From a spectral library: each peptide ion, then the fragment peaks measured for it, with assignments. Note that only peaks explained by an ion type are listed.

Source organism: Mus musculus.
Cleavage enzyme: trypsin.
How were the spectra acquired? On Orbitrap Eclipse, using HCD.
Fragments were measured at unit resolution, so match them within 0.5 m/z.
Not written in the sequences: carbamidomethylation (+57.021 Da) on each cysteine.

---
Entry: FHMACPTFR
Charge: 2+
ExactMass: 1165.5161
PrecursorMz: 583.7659
mz_values: [244.15, 257.20, 268.13, 285.20, 398.16, 416.16, 487.23, 510.23, 520.43, 575.15, 680.38, 681.35, 733.44, 744.30, 751.48, 882.44, 883.34]
intensity_values: [0.084, 0.141, 0.175, 0.607, 0.041, 0.141, 0.055, 0.423, 0.097, 0.093, 0.136, 0.046, 0.061, 0.059, 0.536, 1.000, 0.124]
ann: ["b(4)^2+", "a(2)", "b(2)-NH3", "b(2)", "b(3)-H2O", "b(3)", "b(4)", "y(8)^2+", "y(4)", "precursor-H2O^2+", "y(5)", "y(5) isotope", "y(6)-H2O", "b(6)", "y(6)", "y(7)", "y(7) isotope"]
ID confidence: very strong

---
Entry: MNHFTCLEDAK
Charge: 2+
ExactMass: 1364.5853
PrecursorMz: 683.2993
mz_values: [201.18, 218.14, 229.11, 246.16, 333.28, 365.16, 383.26, 560.79, 613.25, 617.83, 674.50, 735.36, 791.28, 792.30, 836.47, 837.42, 983.45, 984.38, 1033.46]
intensity_values: [0.067, 0.373, 0.048, 0.066, 0.093, 0.162, 0.272, 0.545, 0.042, 0.142, 1.000, 0.109, 0.107, 0.051, 0.487, 0.247, 0.416, 0.058, 0.068]
ann: ["y(2)-NH3", "y(2) or a(2)", "b(2)-NH3", "b(2)", "y(3)", "b(3)-H2O", "b(3)", "y(9)^2+", "b(5)-H2O", "y(10)^2+", "precursor-H2O^2+", "y(6)", "b(6)", "b(6) isotope", "y(7)", "y(7) isotope", "y(8)", "y(8) isotope", "b(8)"]
ID confidence: very strong

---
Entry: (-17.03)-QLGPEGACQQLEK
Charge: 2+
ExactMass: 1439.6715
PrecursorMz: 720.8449
mz_values: [258.17, 276.13, 389.17, 491.17, 508.37, 565.18, 580.31, 645.42, 711.81, 805.40, 876.38, 933.47, 934.30]
intensity_values: [0.155, 0.197, 0.197, 0.127, 0.168, 0.344, 0.309, 0.118, 0.100, 0.454, 0.323, 1.000, 0.192]
ann: ["y(2)-H2O", "y(2)", "y(3)", "b(5)-NH3", "b(5)", "b(6)", "y(10)^2+", "y(5)", "precursor-H2O^2+", "y(6)", "y(7)", "y(8)", "y(8) isotope"]
ID confidence: very strong

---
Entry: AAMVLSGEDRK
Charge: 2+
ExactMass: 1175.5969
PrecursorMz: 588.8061
mz_values: [274.09, 303.26, 345.17, 373.24, 402.81, 418.34, 452.52, 486.27, 517.82, 553.40, 579.98, 604.24, 691.45, 692.63, 786.44, 804.47, 805.47, 903.51, 1034.57]
intensity_values: [0.517, 0.109, 0.135, 0.231, 0.115, 0.059, 0.084, 0.036, 0.270, 0.101, 0.147, 0.202, 0.830, 0.045, 0.046, 1.000, 0.142, 0.367, 0.121]
ann: ["b(3)", "y(2)", "a(4)", "b(4)", "y(7)^2+", "y(3)", "y(8)^2+", "b(5)", "y(9)^2+", "y(10)^2+", "precursor-H2O^2+", "y(5)", "y(6)", "y(6) isotope", "y(7)-H2O", "y(7)", "y(7) isotope", "y(8)", "y(9)"]
ID confidence: very strong

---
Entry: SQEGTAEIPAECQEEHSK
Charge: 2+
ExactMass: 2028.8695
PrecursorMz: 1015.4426
mz_values: [345.07, 371.13, 372.23, 503.28, 557.24, 559.15, 685.24, 703.27, 816.26]
intensity_values: [0.541, 1.000, 0.219, 0.346, 0.212, 0.257, 0.355, 0.204, 0.214]
ann: ["b(3)", "y(3)", "y(3) isotope", "b(5)", "b(6)-NH3", "y(9)^2+", "b(7)-H2O", "b(7)", "b(8)"]
ID confidence: very strong